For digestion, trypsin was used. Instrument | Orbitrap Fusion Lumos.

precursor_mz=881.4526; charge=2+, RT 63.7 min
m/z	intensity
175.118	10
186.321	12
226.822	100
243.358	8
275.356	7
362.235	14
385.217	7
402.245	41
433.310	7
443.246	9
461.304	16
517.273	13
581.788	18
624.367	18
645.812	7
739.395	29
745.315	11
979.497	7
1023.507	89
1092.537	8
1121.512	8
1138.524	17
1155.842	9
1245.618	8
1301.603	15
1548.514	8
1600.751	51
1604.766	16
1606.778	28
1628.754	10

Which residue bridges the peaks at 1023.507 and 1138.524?
It works out to 115.017, which fits asparagine (N) with deamidation (residue mass 115.027).

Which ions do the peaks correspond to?
y1 +R at 175.118 | y3 +NL at 402.245 | y4 +D at 517.273 | y8 at 1023.507 | y9 +N[Deamidated] at 1138.524 | y10 +Y at 1301.603 | b1 +[TMTpro]-G at 362.235 | b2 +V at 461.304 | b3 +Y at 624.367 | b4 +N[Deamidated] at 739.395 | b8 at 1245.618 | y3-NH3 at 385.217 | y9-NH3 at 1121.512 | a2 at 433.310

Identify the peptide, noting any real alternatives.
- [TMTpro]-GVYN[Deamidated]TYIEDNLR | secure

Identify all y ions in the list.
y1, y3, y4, y8, y9 and y10.